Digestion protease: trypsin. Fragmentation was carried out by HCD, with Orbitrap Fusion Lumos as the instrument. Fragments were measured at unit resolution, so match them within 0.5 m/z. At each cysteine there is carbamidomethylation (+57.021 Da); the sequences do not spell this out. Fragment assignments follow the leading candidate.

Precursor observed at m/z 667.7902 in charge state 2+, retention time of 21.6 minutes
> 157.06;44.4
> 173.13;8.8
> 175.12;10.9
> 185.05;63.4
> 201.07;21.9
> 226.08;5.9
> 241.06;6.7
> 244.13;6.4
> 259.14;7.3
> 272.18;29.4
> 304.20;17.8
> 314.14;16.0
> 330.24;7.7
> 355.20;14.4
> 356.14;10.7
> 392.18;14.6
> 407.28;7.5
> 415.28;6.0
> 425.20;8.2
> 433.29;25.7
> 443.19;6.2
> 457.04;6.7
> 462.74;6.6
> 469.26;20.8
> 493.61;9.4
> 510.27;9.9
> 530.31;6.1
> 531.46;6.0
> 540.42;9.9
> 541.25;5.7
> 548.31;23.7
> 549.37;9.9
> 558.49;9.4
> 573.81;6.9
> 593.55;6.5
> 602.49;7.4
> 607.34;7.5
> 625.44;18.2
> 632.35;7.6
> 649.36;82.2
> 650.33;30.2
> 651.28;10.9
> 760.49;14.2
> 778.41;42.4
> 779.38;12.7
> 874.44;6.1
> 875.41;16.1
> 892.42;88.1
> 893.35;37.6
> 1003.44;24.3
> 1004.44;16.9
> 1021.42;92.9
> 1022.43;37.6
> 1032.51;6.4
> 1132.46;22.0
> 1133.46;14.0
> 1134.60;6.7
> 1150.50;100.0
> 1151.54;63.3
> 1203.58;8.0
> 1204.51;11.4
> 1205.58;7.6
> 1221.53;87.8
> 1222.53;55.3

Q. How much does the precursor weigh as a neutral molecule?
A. 1333.566 Da, calculated as (m/z − 1.00728) × 2.

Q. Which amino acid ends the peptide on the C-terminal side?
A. Arginine, symbol R.

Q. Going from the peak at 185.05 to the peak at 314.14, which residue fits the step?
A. The match is glutamate (E): gap 129.09, residue mass 129.04.

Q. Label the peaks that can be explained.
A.
175.12: y(1)+
304.20: y(2)+
433.29: y(3)+
548.31: y(4)+
649.36: y(5)+
778.41: y(6)+
892.42: y(7)+
1021.42: y(8)+
1150.50: y(9)+
1221.53: y(10)+
185.05: b(2)+
314.14: b(3)+
443.19: b(4)+
530.31: y(4)-H2O+
632.35: y(5)-NH3+
875.41: y(7)-NH3+
1203.58: y(10)-H2O+
1204.51: y(10)-NH3+
425.20: b(4)-H2O+
157.06: a(2)+ or y(1)-H2O+
1003.44: y(8)-H2O+ or a(9)+
1132.46: y(9)-H2O+ or a(10)+
549.37: y(4)+ isotope
650.33: y(5)+ isotope
779.38: y(6)+ isotope
893.35: y(7)+ isotope
1022.43: y(8)+ isotope
1151.54: y(9)+ isotope
1205.58: y(10)-NH3+ isotope
1222.53: y(10)+ isotope

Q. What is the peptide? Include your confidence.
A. IAEENETDEER
Chance of being right: 0.99

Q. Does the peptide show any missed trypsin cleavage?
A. No, none.

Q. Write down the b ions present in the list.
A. b2, b3 and b4.

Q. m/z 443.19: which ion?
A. The peak at m/z 443.19 is assigned to b(4)+, which represents the first 4 residues (IAEE), charge 1+.